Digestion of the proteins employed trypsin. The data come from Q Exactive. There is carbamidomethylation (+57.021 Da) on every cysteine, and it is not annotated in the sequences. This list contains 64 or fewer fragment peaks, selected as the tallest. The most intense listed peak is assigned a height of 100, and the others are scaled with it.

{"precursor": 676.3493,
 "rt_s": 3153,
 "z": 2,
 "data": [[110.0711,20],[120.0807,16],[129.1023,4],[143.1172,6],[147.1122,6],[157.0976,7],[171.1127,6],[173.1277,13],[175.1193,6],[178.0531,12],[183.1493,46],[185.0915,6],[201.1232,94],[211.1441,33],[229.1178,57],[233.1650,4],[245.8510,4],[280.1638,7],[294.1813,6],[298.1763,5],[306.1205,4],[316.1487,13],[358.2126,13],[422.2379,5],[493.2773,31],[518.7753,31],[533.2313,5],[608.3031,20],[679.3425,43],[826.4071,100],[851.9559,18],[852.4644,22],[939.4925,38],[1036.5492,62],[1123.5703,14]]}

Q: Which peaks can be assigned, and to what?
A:
- 147.11: y(1) +K
- 294.18: y(2) +F
- 422.24: y(4) +GA
- 493.28: y(5) +A
- 608.30: y(6) +D
- 679.34: y(7) +A
- 826.41: y(8) +F
- 939.49: y(9) +L
- 1036.55: y(10) +P
- 518.78: y(10)++
- 1123.57: y(11) +S
- 229.12: b(2) +DL
- 316.15: b(3) +S
- 129.10: y(1)-H2O
- 201.12: a(2)
- 157.10: int SP-CO
- 183.15: int PL-CO
- 185.09: int SP
- 211.14: int PL
- 280.16: int LSP-H2O
- 298.18: int LSP
- 358.21: int PLF
- 120.08: immonium F

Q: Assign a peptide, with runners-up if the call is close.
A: DLSPLFADAGAFK
Certainty: 99%